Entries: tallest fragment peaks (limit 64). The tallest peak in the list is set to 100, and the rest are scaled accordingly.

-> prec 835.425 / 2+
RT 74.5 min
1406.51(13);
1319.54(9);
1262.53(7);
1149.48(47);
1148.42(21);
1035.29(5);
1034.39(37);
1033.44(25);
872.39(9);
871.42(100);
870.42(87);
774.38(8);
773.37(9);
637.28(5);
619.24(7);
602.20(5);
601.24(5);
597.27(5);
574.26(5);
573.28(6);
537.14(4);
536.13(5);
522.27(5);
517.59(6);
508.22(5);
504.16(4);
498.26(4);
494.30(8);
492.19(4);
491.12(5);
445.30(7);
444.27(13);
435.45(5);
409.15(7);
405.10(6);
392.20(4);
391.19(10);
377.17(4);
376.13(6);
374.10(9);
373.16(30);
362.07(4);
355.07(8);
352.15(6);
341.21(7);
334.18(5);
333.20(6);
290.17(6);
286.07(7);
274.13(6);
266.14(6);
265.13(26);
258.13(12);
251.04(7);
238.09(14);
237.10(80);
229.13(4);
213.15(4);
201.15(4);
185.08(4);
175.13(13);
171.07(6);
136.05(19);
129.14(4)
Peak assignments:
y_1 175.13
y_2 274.13
y_3 373.16
y_4 444.27
y_5 573.28
y_7 773.37
y_8 870.42
y_9 1033.44
y_10 1148.42
b_2 265.13
b_3 352.15
b_4 409.15
b_5 522.27
b_6 637.28
y_3-H2O 355.07
b_4-H2O 391.19
b_5-H2O 504.16
b_6-H2O 619.24
a_2 237.10
a_5 494.30
imm Y 136.05
y_3 13C 374.10
Rank 1: TYSGLDYPSLEAVVR [99%]
Mods: none | Molecular formula: C75H116N18O25 | Share of listed intensity explained: 49% | Backbone bonds with an ion: 12 of 14 | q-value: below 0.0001

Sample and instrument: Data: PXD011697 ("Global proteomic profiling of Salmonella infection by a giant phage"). Sampled organism(s): Salmonella phage SPN3US. The sample: material: cells; medium: M9CA medium with glucose. The digesting enzyme was trypsin. Instrument | Orbitrap Fusion Lumos. Fragment m/z values are accurate only to about 0.5.